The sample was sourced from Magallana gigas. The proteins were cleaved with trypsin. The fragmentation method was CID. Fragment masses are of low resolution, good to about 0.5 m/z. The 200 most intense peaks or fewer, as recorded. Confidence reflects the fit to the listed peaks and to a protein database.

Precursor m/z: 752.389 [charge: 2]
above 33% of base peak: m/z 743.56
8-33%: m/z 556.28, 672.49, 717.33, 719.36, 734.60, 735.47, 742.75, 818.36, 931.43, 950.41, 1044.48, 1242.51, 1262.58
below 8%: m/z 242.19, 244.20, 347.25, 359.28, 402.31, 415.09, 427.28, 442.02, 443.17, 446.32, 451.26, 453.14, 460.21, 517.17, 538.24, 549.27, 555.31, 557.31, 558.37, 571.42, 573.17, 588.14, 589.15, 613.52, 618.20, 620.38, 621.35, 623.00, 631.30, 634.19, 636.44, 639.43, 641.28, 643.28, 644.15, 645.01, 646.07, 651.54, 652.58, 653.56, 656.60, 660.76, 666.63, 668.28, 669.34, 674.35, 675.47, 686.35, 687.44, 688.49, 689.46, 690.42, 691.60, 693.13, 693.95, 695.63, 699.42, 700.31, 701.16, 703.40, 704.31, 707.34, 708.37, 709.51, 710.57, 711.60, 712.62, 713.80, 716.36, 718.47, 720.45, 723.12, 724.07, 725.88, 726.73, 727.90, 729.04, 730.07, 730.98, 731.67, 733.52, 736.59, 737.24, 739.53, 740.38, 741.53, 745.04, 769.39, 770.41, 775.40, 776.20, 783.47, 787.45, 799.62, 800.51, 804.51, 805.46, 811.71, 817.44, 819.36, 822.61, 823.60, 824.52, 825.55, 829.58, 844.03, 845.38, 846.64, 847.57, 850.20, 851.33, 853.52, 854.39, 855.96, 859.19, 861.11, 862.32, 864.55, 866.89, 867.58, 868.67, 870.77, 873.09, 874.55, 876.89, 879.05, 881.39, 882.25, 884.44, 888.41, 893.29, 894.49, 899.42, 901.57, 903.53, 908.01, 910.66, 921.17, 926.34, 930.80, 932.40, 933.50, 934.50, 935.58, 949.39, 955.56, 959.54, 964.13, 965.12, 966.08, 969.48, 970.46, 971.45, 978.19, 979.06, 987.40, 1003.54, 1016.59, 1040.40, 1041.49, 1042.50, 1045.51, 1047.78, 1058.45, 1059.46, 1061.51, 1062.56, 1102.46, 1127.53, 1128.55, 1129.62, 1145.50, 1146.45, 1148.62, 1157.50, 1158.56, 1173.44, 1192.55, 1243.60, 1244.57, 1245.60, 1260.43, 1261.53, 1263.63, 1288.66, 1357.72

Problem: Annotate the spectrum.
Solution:
244.20  y2
443.17  b4-17
446.32  y4
460.21  b4
517.17  y5
555.31  b5-18
556.28  b5-17
557.31  b5-17 isotope
669.34  b6-17
686.35  b6
687.44  b6 isotope
717.33  y7
718.47  y7 isotope
743.56  parent-18^2
769.39  b7-18
770.41  b7-17
818.36  y8
819.36  y8 isotope
931.43  y9
932.40  y9 isotope
970.46  b9-17
987.40  b9
1041.49  b10-17
1042.50  b10-17 isotope
1044.48  y10
1045.51  y10 isotope
1058.45  b10
1059.46  b10 isotope
1128.55  b11-17
1129.62  b11-17 isotope
1145.50  b11
1146.45  b11 isotope
1242.51  b12-18

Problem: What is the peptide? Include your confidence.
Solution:
  QSMILLTEAASDPK (99%)

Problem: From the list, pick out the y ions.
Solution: y2, y4, y5, y7, y8, y9 and y10.

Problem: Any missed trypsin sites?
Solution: Zero.